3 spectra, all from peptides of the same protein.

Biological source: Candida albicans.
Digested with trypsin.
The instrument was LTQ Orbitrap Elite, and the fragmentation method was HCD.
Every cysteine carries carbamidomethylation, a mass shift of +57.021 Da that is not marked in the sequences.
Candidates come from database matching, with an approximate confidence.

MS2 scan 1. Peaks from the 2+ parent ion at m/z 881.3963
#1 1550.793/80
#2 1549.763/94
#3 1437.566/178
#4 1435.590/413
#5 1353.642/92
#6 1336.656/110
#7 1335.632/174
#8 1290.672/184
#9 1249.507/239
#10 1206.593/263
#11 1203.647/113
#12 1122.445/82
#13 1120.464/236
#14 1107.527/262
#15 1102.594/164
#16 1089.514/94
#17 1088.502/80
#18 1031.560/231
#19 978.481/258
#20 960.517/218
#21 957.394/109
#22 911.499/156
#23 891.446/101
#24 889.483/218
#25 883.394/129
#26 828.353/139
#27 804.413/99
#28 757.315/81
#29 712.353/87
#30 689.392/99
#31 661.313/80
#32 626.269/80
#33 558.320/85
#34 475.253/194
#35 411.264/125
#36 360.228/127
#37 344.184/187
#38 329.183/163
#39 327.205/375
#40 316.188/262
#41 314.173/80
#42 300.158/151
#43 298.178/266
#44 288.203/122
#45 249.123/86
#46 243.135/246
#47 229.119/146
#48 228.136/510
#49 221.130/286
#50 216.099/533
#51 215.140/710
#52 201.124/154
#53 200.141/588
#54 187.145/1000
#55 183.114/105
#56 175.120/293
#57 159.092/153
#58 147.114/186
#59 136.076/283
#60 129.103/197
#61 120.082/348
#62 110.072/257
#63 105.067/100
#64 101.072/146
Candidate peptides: {"NLVWEYEAMCQYR": "99%"}
Fragment matches:
ion	m/z
y1	175.120
y4	626.269
y5	757.315
y6	828.353
y7	957.394
y8	1120.464
y9	1249.507
y10	1435.590
b2	228.136
b3	327.205
a2	200.141
Imm-Q	101.072
Imm-Y	136.076
Imm-W	159.092

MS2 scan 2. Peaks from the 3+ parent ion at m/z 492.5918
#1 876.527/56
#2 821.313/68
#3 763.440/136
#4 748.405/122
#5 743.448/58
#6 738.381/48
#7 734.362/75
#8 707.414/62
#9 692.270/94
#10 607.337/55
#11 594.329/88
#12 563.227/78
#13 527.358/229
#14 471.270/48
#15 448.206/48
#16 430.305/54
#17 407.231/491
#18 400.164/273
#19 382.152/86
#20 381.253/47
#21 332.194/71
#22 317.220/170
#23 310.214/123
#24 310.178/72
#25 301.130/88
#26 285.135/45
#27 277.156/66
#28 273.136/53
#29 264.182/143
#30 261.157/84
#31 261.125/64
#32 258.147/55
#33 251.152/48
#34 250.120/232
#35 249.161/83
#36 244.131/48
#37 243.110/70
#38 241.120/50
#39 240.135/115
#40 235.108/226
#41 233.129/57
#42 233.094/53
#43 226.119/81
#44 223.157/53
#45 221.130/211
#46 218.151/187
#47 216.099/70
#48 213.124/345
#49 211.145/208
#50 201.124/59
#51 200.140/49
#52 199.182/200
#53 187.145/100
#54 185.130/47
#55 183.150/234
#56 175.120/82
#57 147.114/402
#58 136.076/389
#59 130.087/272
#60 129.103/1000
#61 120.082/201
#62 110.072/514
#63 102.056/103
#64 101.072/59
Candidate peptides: {"DFHYEEKPIVAK": "99%"}
Fragment matches:
ion	m/z
y1	147.114
y2	218.151
y3	317.220
y4	430.305
y5	527.358
y5^2	264.182
y10^2	607.337
b3	400.164
b4	563.227
b5	692.270
b6	821.313
y1-H2O	129.103
y1-NH3	130.087
y2-H2O	200.140
y2-NH3	201.124
b3-H2O	382.152
a2	235.108
prec^2	738.381
internal PIV	310.214
internal PIVA	381.253
Imm-E	102.056
Imm-H	110.072
Imm-F	120.082
Imm-Y	136.076

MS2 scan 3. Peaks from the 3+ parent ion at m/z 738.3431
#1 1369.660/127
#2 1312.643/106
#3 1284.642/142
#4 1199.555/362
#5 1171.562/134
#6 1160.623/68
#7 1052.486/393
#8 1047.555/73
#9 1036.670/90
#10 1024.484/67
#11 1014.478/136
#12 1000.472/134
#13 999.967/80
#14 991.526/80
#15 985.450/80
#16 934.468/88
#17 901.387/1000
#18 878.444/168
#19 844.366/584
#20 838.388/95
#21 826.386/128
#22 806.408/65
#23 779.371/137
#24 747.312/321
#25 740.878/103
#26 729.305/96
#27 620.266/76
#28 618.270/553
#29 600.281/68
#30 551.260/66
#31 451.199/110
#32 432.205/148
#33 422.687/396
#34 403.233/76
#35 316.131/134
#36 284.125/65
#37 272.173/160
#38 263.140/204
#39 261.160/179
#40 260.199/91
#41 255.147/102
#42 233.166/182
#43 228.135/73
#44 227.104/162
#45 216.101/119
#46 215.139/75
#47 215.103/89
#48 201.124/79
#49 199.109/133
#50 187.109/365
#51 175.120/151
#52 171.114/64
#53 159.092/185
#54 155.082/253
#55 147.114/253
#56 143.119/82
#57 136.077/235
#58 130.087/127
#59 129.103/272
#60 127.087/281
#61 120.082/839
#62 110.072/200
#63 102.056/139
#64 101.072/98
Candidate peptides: {"DVGPWRDPEFIGPEGECPR": "99%"}
Fragment matches:
ion	m/z
y1	175.120
y2	272.173
y3	432.205
y5	618.270
y6	747.312
y7	844.366
y7^2	422.687
y8	901.387
y8^2	451.199
y9	1014.478
y17^2	999.967
b2	215.103
b7	826.386
b9	1052.486
b10	1199.555
b10^2	600.281
b11	1312.643
b12	1369.660
y2-NH3	255.147
y6-H2O	729.305
a2	187.109
a9	1024.484
a10	1171.562
a11	1284.642
internal GP-CO	127.087
internal IG-CO	143.119
internal GP	155.082
internal IG	171.114
internal PE-CO	199.109
internal PE	227.104
internal FI-CO	233.166
internal FI	261.160
internal GPE	284.125
Imm-E	102.056
Imm-F	120.082
Imm-W	159.092
y17^2 13C	1000.472

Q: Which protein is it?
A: SEC14 cytosolic factor (SEC14, P46250).

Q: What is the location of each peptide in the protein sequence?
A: DFHYEEKPIVAK (94-105), NLVWEYEAMCQYR (146-158), DVGPWRDPEFIGPEGECPR (279-297).

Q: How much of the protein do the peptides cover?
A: The sequence coverage is 44 of 301 residues, equal to 15%.